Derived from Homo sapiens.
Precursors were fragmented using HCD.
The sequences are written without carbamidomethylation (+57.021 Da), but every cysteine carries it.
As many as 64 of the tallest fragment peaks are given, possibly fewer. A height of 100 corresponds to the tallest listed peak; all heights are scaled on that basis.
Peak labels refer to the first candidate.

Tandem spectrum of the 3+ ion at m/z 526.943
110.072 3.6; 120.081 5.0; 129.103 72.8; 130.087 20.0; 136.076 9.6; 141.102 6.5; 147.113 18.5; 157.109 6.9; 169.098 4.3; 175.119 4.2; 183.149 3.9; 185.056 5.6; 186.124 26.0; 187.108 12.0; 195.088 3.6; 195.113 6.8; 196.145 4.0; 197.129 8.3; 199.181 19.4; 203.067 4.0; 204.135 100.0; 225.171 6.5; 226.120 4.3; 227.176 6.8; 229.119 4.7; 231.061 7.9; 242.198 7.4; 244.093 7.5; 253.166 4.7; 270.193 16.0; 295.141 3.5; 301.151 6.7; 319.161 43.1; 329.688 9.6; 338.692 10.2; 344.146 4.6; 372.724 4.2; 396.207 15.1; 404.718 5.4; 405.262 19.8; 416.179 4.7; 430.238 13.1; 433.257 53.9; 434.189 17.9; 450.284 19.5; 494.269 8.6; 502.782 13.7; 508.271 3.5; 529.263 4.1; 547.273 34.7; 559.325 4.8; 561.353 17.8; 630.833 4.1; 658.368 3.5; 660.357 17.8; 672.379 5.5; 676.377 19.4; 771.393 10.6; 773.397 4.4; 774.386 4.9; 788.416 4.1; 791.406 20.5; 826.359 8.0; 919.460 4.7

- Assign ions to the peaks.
  y1-H2O 129.103, y1-NH3 130.087, imm Y 136.076, y1 147.113, y2-H2O 186.124, y2-NH3 187.108, int. LL-CO 199.181, int. DD-CO 203.067, y2 204.135, int. LL 227.176, int. LD 229.119, int. DD 231.061, a2 242.198, int. DQ 244.093, b2-NH3 253.166, b2 270.193, y3-H2O 301.151, y3 319.161, b5-H2O++ 329.688, b5++ 338.692, int. LDD 344.146, b6++ 396.207, a3 405.262, y4-H2O 416.179, b3 433.257, y4 434.189, y5-H2O 529.263, y5 547.273, b4 561.353, b10++ 630.833, b5-H2O 658.368, y6 660.357, b5 676.377, y7-NH3 771.393, b6-H2O 773.397, b6-NH3 774.386, y7 788.416, b6 791.406, b7 919.460

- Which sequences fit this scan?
  RLYKDDQLLDDGK
ID confidence: high, 99%

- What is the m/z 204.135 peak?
  The signal at m/z 204.135 is annotated y2: the last 2 residues (GK), charge 1+.